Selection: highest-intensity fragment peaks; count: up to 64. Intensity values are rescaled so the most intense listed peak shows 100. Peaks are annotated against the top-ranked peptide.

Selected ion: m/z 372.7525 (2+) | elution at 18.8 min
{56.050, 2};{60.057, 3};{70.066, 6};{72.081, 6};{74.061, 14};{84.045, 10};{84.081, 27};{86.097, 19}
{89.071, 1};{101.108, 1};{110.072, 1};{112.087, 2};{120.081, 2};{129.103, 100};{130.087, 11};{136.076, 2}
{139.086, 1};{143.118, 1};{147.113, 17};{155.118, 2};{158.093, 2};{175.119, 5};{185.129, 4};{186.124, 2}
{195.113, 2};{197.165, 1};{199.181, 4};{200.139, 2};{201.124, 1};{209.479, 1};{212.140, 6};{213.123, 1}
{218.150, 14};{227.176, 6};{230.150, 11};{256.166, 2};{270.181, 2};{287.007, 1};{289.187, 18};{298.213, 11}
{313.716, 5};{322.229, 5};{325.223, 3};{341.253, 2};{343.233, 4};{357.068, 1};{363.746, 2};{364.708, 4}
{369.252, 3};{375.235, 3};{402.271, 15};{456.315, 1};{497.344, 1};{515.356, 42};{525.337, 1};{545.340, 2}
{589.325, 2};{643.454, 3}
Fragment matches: 147.11: y1 +K, 218.15: y2 +A, 289.19: y3 +A, 402.27: y4 +L, 515.36: y5 +I, 643.45: y6 +K, 322.23: y6^2, 230.15: b2 +TK, 343.23: b3 +I, 456.32: b4 +L, 129.10: y1-H2O, 130.09: y1-NH3, 200.14: y2-H2O, 201.12: y2-NH3, 313.72: y6-NH3^2, 212.14: b2-H2O, 213.12: b2-NH3, 325.22: b3-H2O, 74.06: a1, 363.75: precursor-H2O^2, 185.13: int. LA, 199.18: int. IL-CO, 227.18: int. IL, 256.17: int. LAA, 298.21: int. ILA, 369.25: int. ILAA, 84.08: immonium K-NH3, 86.10: immonium L/I, 101.11: immonium K
Peptide: TKILAAK 99%
Mods: none | Elemental formula: C34H65N9O9 | Theoretical neutral mass: 743.4905 Da | Backbone bonds with an ion: 6 of 6 | Measured neutral mass: 743.490 Da | Peptide ends: one end was not made by the enzyme | Residues the ladder does not order: none

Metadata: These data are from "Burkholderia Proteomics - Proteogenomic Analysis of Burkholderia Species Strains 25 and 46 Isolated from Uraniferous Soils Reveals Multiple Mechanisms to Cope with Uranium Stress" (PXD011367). Origin (species): Burkholderia sp. H5.7(2011). Recorded for this sample: strain: SRS-46; genome: SAMN08567954; material: cells; treatment: uranyl nitrate; dose: 1000 µM uranium; time: 1 day; medium: 4 M medium with 0.04% yeast extract. Digestion enzyme: trypsin. The instrument in this experiment was Q Exactive.